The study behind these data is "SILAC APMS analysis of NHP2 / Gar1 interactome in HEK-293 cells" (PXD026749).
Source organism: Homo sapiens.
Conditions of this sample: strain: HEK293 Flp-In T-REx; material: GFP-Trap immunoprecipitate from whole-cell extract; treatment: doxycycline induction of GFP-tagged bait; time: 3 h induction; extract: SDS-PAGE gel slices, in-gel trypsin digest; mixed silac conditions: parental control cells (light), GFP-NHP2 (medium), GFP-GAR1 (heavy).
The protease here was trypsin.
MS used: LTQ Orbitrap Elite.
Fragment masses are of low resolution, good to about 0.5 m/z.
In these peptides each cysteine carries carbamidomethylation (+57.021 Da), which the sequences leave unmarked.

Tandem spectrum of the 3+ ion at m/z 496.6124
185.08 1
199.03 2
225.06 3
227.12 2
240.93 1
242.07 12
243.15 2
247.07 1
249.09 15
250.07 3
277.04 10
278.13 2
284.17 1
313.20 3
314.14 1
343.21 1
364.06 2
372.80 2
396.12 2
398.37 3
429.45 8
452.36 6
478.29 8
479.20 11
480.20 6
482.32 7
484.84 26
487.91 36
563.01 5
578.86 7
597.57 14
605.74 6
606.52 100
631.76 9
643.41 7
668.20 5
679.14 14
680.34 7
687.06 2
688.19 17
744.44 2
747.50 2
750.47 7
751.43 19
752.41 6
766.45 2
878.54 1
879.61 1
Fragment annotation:
y2 +SK[Label:13C(6)15N(2)]	242.07
y9++	563.01
y10++ +S	606.52
y11++ +Y	688.19
b2 +LY	277.04
y2-NH3	225.06
y10-H2O++	597.57
y11-H2O++	679.14
a2	249.09
Sequence: LYSTIR[Label:13C(6)15N(4)]PYLESK[Label:13C(6)15N(2)] (uncertain)
Measured neutral mass: 1486.815 Da